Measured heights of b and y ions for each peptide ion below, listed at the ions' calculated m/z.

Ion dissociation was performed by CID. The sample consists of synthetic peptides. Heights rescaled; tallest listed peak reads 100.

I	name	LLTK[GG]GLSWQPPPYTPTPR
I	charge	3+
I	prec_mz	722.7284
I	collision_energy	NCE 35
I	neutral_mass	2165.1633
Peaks
416.222; 2 <y7++>
464.748; 8 <y8++>
470.272; 3 <y4>
507.293; 1 <b8++>
513.274; 100 <y9++>
570.361; 2 <b4>
571.320; 8 <y5>
577.304; 3 <y10++>
619.848; 4 <b10++>
627.382; 1 <b5>
668.375; 2 <b11++>
670.343; 1 <y11++>
713.859; 5 <y12++>
740.466; 3 <b6>
798.433; 2 <b13++>
827.499; 2 <b7>
831.436; 6 <y7>
848.956; 1 <b14++>
928.489; 7 <y8>
970.505; 9 <y16++>
1013.578; 3 <b8>
1025.542; 17 <y9>
1027.047; 2 <y17++>
1141.636; 25 <b9>

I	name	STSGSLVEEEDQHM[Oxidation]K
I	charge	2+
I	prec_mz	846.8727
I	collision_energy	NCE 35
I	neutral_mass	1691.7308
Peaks
294.148; 8 <y2>
431.207; 19 <y3>
466.693; 8 <y7++>
531.214; 8 <y8++>
533.257; 12 <b6>
559.266; 27 <y4>
580.748; 8 <y9++>
632.325; 19 <b7>
637.290; 8 <y10++>
674.293; 27 <y5>
680.806; 8 <y11++>
700.302; 23 <b13++>
709.317; 23 <y12++>
752.833; 62 <y13++>
761.368; 12 <b8>
773.820; 12 <b14++>
803.335; 42 <y6>
890.410; 8 <b9>
932.378; 42 <y7>
1019.453; 12 <b10>
1061.420; 100 <y8>
1134.480; 23 <b11>
1160.489; 58 <y9>
1262.538; 62 <b12>
1273.573; 19 <y10>
1399.597; 23 <b13>
1417.626; 4 <y12>
1546.633; 8 <b14>

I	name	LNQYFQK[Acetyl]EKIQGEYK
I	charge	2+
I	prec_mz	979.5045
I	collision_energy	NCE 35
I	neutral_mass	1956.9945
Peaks
310.176; 25 <y2>
356.193; 11 <b3>
433.243; 1 <y7++>
439.219; 8 <y3>
496.240; 48 <y4>
497.764; 5 <y8++>
519.256; 14 <b4>
547.269; 1 <b8++>
582.817; 1 <y9++>
624.299; 33 <y5>
646.846; 3 <y10++>
666.325; 10 <b5>
667.859; 5 <b10++>
720.380; 24 <y11++>
731.888; 4 <b11++>
737.383; 55 <y6>
760.399; 5 <b12++>
794.383; 11 <b6>
801.912; 41 <y12++>
824.920; 6 <b13++>
865.478; 100 <y7>
906.452; 9 <b14++>
922.963; 42 <y14++>
964.489; 19 <b7>
994.520; 49 <y8>
1093.531; 22 <b8>
1164.626; 68 <y9>
1221.626; 19 <b9>
1292.684; 52 <y10>
1334.710; 69 <b10>
1439.753; 83 <y11>
1462.769; 53 <b11>
1519.790; 7 <b12>
1602.816; 30 <y12>
1648.833; 46 <b13>
1730.875; 4 <y13>
1811.896; 6 <b14>

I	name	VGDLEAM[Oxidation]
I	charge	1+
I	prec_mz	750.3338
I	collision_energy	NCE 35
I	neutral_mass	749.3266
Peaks
237.090; 4 <y2>
272.124; 7 <b3>
366.133; 8 <y3>
385.208; 8 <b4>
479.217; 8 <y4>
514.251; 57 <b5>
585.288; 100 <b6>
594.244; 4 <y5>
651.265; 3 <y6>

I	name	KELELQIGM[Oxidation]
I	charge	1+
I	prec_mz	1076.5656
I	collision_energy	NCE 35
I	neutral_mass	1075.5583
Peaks
336.159; 3 <y3>
371.229; 6 <b3>
464.217; 7 <y4>
500.271; 4 <b4>
577.301; 8 <y5>
613.356; 18 <b5>
706.344; 6 <y6>
741.414; 27 <b6>
819.428; 6 <y7>
854.498; 100 <b7>
911.520; 39 <b8>
948.471; 2 <y8>

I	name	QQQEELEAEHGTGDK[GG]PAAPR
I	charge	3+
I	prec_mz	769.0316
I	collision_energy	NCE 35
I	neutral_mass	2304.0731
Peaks
256.153; 2 <y5++>
257.124; 4 <b2>
272.172; 17 <y2>
343.209; 5 <y3>
377.222; 34 <y6++>
385.183; 1 <b3>
414.246; 5 <y4>
434.735; 3 <y7++>
463.246; 9 <y8++>
511.299; 95 <y5>
513.770; 5 <y9++>
514.226; 3 <b4>
542.281; 17 <y10++>
610.810; 59 <y11++>
611.770; 7 <b10++>
640.281; 4 <b11++>
643.268; 4 <b5>
675.331; 28 <y12++>
690.805; 4 <b12++>
710.850; 74 <y13++>
719.316; 2 <b13++>
753.437; 70 <y6>
756.352; 3 <b6>
775.371; 31 <y14++>
776.829; 3 <b14++>
831.913; 100 <y15++>
868.464; 22 <y7>
885.395; 2 <b7>
896.435; 95 <y16++>
897.898; 9 <b15++>
925.485; 19 <y8>
956.432; 3 <b8>
960.956; 76 <y17++>
981.943; 3 <b17++>
1017.462; 19 <b18++>
1024.985; 38 <y18++>
1026.533; 18 <y9>
1065.988; 2 <b19++>
1083.554; 26 <y10>
1085.475; 3 <b9>
1220.613; 2 <y11>
1279.555; 1 <b11>
1420.693; 2 <y13>
1552.651; 1 <b14>

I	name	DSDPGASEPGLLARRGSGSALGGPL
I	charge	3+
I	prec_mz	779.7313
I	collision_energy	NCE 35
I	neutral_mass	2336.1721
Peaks
543.205; 10 <b6>
630.237; 3 <b7>
712.920; 57 <y15++>
741.431; 7 <y16++>
759.279; 3 <b8>
761.884; 7 <b15++>
790.395; 13 <b16++>
854.479; 13 <y18++>
897.995; 57 <y19++>
933.513; 13 <y20++>
962.024; 20 <y21++>
997.998; 7 <b21++>
1010.550; 100 <y22++>
1055.020; 17 <b23++>
1068.064; 13 <y23++>

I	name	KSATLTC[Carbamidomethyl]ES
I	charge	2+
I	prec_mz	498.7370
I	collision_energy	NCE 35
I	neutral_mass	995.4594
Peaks
235.092; 8 <y2>
287.171; 8 <b3>
301.679; 2 <b6++>
381.694; 8 <b7++>
388.219; 17 <b4>
395.123; 41 <y3>
446.216; 100 <b8++>
602.351; 44 <b6>
609.255; 15 <y5>
710.303; 10 <y6>
762.381; 31 <b7>
781.340; 3 <y7>
891.424; 41 <b8>

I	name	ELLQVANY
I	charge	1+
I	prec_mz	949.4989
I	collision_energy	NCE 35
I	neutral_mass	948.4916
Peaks
296.124; 4 <y2>
356.218; 4 <b3>
367.161; 3 <y3>
466.230; 66 <y4>
484.277; 24 <b4>
583.345; 90 <b5>
594.288; 34 <y5>
654.382; 97 <b6>
707.372; 31 <y6>
768.425; 100 <b7>
820.456; 2 <y7>

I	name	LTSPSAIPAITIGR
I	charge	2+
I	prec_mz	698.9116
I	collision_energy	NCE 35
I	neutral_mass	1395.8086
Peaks
446.272; 9 <y4>
456.287; 9 <y9++>
548.330; 55 <y11++>
557.293; 5 <b6>
559.356; 2 <y5>
591.846; 56 <y12++>
630.393; 1 <y6>
642.370; 4 <y13++>
670.377; 20 <b7>
727.446; 100 <y7>
840.530; 17 <y8>
911.567; 5 <y9>
951.551; 4 <b10>
998.599; 3 <y10>
1095.652; 11 <y11>
1182.684; 5 <y12>

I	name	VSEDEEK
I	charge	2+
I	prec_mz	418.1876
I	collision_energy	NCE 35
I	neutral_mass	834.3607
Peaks
147.113; 3 <y1>
187.108; 28 <b2>
276.155; 33 <y2>
316.150; 2 <b3>
368.653; 3 <y6++>
405.198; 9 <y3>
431.177; 8 <b4>
520.225; 15 <y4>
560.220; 65 <b5>
649.268; 100 <y5>
689.262; 5 <b6>
736.300; 81 <y6>